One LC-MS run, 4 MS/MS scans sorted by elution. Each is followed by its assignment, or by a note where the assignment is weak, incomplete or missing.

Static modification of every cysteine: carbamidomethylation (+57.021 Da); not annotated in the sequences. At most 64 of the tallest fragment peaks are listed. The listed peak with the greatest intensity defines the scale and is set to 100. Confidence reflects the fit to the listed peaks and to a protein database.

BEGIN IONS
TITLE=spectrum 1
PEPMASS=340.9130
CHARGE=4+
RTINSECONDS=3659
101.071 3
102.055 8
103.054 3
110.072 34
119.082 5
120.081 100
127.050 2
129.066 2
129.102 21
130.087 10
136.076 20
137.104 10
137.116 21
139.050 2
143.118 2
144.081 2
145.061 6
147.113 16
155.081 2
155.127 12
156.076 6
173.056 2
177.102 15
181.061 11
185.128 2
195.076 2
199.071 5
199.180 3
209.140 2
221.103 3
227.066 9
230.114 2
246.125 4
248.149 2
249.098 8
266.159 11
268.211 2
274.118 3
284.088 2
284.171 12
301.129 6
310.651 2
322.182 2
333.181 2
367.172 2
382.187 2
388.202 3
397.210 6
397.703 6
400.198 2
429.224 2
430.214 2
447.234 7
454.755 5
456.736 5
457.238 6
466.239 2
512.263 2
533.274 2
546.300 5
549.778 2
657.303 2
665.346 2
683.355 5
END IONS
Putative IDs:
#1 EN(deam)GFTQHVYHK - 99%
Molecular formula: C61H85N17O19; Matched intensity: 66%; Organism: Homo sapiens
Assignments: [(147.11, "y1"), (284.17, "y2"), (447.23, "y3"), (546.30, "y4"), (683.36, "y5"), (456.74, "y7^2"), (129.10, "y1-18"), (130.09, "y1-17"), (266.16, "y2-18"), (429.22, "y3-18"), (397.70, "y6-17^2"), (549.78, "y9-18^2"), (227.07, "b2-18"), (284.09, "b3-18"), (102.06, "a1"), (145.06, "internal N(deam)G-28"), (173.06, "internal N(deam)G"), (230.11, "internal TQ"), (301.13, "internal YH"), (367.17, "internal TQH"), (400.20, "internal HVY"), (466.24, "internal TQHV"), (101.07, "imm. Q"), (110.07, "imm. H"), (120.08, "imm. F"), (136.08, "imm. Y"), (457.24, "y7^2 M+1")]

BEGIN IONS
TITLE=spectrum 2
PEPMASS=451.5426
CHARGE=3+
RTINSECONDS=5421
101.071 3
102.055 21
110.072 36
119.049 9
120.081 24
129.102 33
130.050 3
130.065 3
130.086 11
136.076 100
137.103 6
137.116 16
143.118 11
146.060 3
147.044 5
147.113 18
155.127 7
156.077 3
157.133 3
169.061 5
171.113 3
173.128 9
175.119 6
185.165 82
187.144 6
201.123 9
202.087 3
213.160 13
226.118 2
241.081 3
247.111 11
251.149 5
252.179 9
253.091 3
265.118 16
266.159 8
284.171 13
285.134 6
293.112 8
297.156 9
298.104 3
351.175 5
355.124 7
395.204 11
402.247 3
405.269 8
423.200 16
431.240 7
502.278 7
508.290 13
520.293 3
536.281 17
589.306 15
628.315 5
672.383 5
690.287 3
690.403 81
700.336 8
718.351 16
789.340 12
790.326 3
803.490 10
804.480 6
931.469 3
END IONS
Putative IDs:
#1 YQ(deam)EGGVESAFHK - 99%
Molecular formula: C60H85N15O21; Matched intensity: 42%; Organism: Homo sapiens
Assignments: [(147.11, "y1"), (284.17, "y2"), (431.24, "y3"), (502.28, "y4"), (589.31, "y5"), (718.35, "y6"), (931.47, "y9"), (293.11, "b2"), (129.10, "y1-18"), (130.09, "y1-17"), (266.16, "y2-18"), (700.34, "y6-18"), (265.12, "a2"), (102.06, "imm. E"), (110.07, "imm. H"), (120.08, "imm. F"), (136.08, "imm. Y")]

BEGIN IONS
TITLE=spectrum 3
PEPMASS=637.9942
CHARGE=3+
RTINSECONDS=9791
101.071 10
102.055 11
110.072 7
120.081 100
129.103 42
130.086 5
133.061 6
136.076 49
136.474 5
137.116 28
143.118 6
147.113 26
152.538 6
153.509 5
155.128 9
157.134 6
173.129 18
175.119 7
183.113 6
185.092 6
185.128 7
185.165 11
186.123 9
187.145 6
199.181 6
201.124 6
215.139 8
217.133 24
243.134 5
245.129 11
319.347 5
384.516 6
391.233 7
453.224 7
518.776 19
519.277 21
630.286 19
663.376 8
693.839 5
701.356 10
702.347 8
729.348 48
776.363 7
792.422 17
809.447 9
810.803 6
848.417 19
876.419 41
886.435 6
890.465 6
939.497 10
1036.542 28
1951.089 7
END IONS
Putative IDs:
#1 EERQSVFPFESGKPFK - 99%
Molecular formula: C88H130N22O26; Matched intensity: 61%; Organism: Homo sapiens
Assignments: [(147.11, "y1"), (391.23, "y3"), (663.38, "y6"), (792.42, "y7"), (939.50, "y8"), (1036.54, "y9"), (518.78, "y9^2"), (630.29, "b5"), (729.35, "b6"), (876.42, "b7"), (129.10, "y1-18"), (130.09, "y1-17"), (102.06, "a1"), (701.36, "a6"), (186.12, "internal GK"), (217.13, "internal FP-28"), (245.13, "internal FP"), (101.07, "imm. Q"), (120.08, "imm. F"), (519.28, "y9^2 M+1")]

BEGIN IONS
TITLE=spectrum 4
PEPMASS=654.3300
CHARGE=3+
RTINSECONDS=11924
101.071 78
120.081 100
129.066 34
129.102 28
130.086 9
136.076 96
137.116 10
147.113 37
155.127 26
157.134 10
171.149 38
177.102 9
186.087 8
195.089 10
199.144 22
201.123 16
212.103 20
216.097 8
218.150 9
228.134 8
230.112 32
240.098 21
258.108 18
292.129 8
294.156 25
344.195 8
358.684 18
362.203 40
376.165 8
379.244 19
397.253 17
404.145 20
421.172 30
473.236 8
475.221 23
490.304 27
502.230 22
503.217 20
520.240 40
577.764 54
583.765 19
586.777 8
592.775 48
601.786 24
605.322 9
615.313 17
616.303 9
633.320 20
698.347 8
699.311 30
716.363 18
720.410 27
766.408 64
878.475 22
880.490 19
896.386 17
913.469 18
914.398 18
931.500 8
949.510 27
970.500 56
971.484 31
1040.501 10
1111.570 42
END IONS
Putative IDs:
#1 QEYVLTQQGFIYQGSAK isolated at M+1 - 45%
#2 QEYVLTQ(deam)QGFIYQGSAK - 30%
#3 QEYVLTQQ(deam)GFIYQGSAK - 15%
Organism: Homo sapiens
Assignments, taking the likeliest candidate: [(147.11, "y1"), (218.15, "y2"), (362.20, "y4"), (766.41, "y7"), (913.47, "y8"), (970.50, "y9"), (258.11, "b2"), (421.17, "b3"), (520.24, "b4"), (633.32, "b5"), (129.10, "y1-18"), (130.09, "y1-17"), (201.12, "y2-17"), (344.20, "y4-18"), (473.24, "y5-17"), (240.10, "b2-18"), (404.15, "b3-17"), (502.23, "b4-18"), (503.22, "b4-17"), (615.31, "b5-18"), (616.30, "b5-17"), (716.36, "b6-18"), (101.07, "a1"), (230.11, "a2"), (186.09, "internal QG"), (216.10, "internal GSA"), (292.13, "internal YQ"), (120.08, "imm. F"), (136.08, "imm. Y")]

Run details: The sample is from Homo sapiens. Experimental condition: material: formalin-fixed paraffin-embedded tumor tissue; clinical group: diffuse large B-cell lymphoma; mixed: patient tumor and super-SILAC cell line standard; extract: tryptic peptides, strong anion exchange fractionation. Protease used: trypsin. Fragmentation | HCD.